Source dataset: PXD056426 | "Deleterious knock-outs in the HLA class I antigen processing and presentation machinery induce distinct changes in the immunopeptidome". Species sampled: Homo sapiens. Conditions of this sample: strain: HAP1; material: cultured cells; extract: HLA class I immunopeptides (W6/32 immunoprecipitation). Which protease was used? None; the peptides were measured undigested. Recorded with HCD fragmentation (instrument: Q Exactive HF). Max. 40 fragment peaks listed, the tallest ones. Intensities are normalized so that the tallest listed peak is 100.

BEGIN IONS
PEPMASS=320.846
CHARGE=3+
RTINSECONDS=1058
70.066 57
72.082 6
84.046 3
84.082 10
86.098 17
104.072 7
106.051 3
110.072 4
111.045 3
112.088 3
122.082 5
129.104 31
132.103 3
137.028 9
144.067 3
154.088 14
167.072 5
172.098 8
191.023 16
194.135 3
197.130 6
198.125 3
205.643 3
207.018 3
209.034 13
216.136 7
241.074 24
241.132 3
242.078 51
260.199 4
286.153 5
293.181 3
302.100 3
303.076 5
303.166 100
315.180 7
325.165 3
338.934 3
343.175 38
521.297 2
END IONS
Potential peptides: {"REGPSSSKL": "99%"}
Modifications: none
Theoretical neutral mass: 959.5036 Da
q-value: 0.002
Taxon: Homo sapiens
Residues whose order the peaks leave open: R1-E2
Annotated peaks: 70.066 is immonium P | 84.046 is immonium E-18 | 84.082 is immonium K-17 | 86.098 is immonium L/I | 112.088 is immonium R-17 | 132.103 is y1 | 260.199 is y2 | 286.153 is b2 | 303.166 is int(SSK) | 315.180 is a3 | 325.165 is b3-18 | 343.175 is b3 | 521.297 is y5